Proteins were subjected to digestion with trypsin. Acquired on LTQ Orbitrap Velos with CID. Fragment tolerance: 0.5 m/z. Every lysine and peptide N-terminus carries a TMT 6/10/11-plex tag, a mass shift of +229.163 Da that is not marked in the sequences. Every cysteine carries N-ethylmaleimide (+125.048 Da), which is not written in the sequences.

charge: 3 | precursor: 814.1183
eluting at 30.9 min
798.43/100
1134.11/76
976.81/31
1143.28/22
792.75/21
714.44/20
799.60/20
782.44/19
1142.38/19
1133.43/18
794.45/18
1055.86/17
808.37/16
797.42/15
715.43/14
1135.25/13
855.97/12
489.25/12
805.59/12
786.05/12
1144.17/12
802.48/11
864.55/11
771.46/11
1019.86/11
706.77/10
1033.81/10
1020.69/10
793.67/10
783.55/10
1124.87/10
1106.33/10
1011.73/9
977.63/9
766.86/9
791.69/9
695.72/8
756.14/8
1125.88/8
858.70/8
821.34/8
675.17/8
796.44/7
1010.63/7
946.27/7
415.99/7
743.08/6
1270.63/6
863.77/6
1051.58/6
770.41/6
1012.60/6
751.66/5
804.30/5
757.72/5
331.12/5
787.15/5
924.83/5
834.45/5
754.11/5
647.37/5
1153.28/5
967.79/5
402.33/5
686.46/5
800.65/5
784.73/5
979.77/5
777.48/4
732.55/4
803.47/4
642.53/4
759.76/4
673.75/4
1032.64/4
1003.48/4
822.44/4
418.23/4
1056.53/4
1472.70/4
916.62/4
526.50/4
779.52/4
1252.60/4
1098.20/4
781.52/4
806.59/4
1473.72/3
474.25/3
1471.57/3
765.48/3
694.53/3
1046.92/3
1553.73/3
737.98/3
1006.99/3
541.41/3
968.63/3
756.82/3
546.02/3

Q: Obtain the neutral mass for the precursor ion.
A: Evaluating 3 × (m/z − 1.00728) gives 2439.333 Da.

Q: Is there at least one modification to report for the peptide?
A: Negative.

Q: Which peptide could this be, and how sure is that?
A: TASPQPPQLSNLRPPSHIDR
Certainty: 0.99

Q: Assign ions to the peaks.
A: 331.12 [b1], 489.25 [b3], 714.44 [b5], 732.55 [b12²⁺], 756.14 [b19³⁺], 766.86 [y13²⁺], 794.45 [b6-NH3], 808.37 [prec-H2O³⁺], 821.34 [y7], 822.44 [y7 M+1], 976.81 [y17²⁺], 1019.86 [b17²⁺ or y18²⁺], 1055.86 [y19²⁺], 1124.87 [b19-H2O²⁺], 1134.11 [b19²⁺]

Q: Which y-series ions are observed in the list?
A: y7, y13, y17 and y19.

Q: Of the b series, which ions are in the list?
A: b1, b3, b5, b12 and b19.